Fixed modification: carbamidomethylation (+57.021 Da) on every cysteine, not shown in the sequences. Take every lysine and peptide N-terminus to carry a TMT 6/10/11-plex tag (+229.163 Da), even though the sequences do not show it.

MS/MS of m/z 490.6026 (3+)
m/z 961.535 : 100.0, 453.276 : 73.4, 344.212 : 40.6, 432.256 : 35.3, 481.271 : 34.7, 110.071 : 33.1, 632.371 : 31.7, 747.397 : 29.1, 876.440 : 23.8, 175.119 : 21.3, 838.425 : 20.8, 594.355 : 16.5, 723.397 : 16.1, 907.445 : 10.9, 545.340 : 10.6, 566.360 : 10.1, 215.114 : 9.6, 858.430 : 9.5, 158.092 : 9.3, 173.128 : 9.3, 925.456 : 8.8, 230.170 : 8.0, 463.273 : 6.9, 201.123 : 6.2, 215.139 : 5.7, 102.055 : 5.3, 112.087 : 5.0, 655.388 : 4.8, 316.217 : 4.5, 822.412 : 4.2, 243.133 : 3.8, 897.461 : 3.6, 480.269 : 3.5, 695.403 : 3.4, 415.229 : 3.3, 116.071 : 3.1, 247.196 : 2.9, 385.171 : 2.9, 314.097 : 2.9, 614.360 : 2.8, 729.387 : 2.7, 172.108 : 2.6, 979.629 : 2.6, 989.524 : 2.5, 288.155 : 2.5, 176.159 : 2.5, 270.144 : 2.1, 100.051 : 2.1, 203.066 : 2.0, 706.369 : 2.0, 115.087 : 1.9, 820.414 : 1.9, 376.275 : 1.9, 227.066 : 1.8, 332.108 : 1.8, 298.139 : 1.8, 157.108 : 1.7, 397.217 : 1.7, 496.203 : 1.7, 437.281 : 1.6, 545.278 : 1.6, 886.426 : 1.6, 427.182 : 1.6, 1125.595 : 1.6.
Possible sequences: {"NHLEDSLSLGR": 0.99}
Modified residues: only the fixed ones | Matched intensity: 77% | Organism: Nematostella vectensis | Neutral mass: 1468.786 Da | Order not shown by the fragments: S8-G10
Peaks accounted for: {"102.06": "immonium E", "110.07": "immonium H", "112.09": "immonium R-NH3", "157.11": "y1-H2O", "158.09": "y1-NH3", "173.13": "int. SL-CO", "175.12": "y1", "201.12": "int. SL", "203.07": "int. DS", "215.11": "y2-NH3", "215.14": "int. LE-CO", "230.17": "intact tag", "243.13": "int. LE", "270.14": "int. SLS-H2O", "288.16": "int. SLS", "314.10": "int. EDS-H2O", "316.22": "a1", "332.11": "int. EDS", "344.21": "b1", "415.23": "y4-NH3", "432.26": "y4", "453.28": "a2", "481.27": "b2", "545.34": "y5", "566.36": "a3", "594.36": "b3", "614.36": "y6-H2O", "632.37": "y6", "695.40": "a4", "706.37": "b4-NH3", "723.40": "b4", "729.39": "y7-H2O", "747.40": "y7", "820.41": "b5-H2O", "838.43": "b5", "858.43": "y8-H2O", "876.44": "y8", "897.46": "a6", "907.45": "b6-H2O", "925.46": "b6", "989.52": "y9"}

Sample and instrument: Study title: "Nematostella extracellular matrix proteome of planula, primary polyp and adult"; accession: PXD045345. Origin (species): Nematostella vectensis. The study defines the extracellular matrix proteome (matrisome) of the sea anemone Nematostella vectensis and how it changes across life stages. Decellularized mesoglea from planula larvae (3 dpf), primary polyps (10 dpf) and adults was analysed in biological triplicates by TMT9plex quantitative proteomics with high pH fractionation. Sample conditions: material: decellularized mesoglea (extracellular matrix). Peptides were generated by digestion with trypsin. These spectra were measured on Q Exactive.